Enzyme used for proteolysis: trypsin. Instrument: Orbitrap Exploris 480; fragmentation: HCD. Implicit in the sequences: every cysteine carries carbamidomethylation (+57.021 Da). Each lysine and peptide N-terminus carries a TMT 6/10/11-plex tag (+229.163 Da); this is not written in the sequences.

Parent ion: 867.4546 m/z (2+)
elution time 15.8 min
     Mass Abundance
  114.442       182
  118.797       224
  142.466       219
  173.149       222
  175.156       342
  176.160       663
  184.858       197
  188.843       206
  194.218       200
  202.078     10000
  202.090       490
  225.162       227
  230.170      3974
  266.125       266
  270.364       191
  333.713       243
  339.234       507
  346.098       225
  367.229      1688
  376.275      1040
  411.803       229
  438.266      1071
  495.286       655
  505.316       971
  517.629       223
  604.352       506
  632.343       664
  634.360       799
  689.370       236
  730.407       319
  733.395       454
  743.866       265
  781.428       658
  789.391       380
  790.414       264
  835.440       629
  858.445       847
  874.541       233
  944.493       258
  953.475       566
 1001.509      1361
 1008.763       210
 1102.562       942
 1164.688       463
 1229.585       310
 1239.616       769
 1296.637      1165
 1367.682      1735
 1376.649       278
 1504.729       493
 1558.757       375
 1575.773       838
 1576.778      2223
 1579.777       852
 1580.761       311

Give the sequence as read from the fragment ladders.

Precursor m/z 867.4546, charge 2+, neutral mass 1732.895 Da.

y series (read from the C-terminus; start 19.018, water plus a proton):
y1 376.275: +357.257 = K(+229.16)
y2 505.316: +129.041 = E
y3 634.360: +129.044 = E
y4 781.428: +147.068 = F
y5 944.493: +163.065 = Y
y6 1001.509: +57.016 = G
y7 1102.562: +101.053 = T
y8 1239.616: +137.054 = H
y9 1296.637: +57.021 = G
y10 1367.682: +71.045 = A
Last y ion to whole peptide (MH+): 366.22 = H with the terminal +229.16

b ladder, read from the N-terminal end, beginning with a proton (1.007):
b1 367.229: +366.222 = H with the terminal +229.16
b2 438.266: +71.037 = A
b3 495.286: +57.020 = G
b4 632.343: +137.057 = H
b5 733.395: +101.052 = T
b6 790.414: +57.019 = G
b7 953.475: +163.061 = Y
b9 1229.585: +276.110 = a gap (could be E + F, in either order)
From the last b ion to the whole peptide (MH+ - H2O): 486.31 = a gap (could be E + K(+229.16), in either order)

Spectrum assigned to HAGHTGYFEEK (calc. 1732.894 Da).

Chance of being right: 0.99
Peak identities: 230.170 = intact tag; 1367.682 = y10; 367.229 = b1; 1001.509 = y6; 1296.637 = y9; 438.266 = b2; 376.275 = y1; 505.316 = y2; 1102.562 = y7; 858.445 = parent-H2O++; 634.360 = y3; 1239.616 = y8; 632.343 = b4; 781.428 = y4; 495.286 = b3; 953.475 = b7; 339.234 = a1; 604.352 = a4; 733.395 = b5; 1229.585 = b9; 266.125 = internal AGH; 790.414 = b6; 944.493 = y5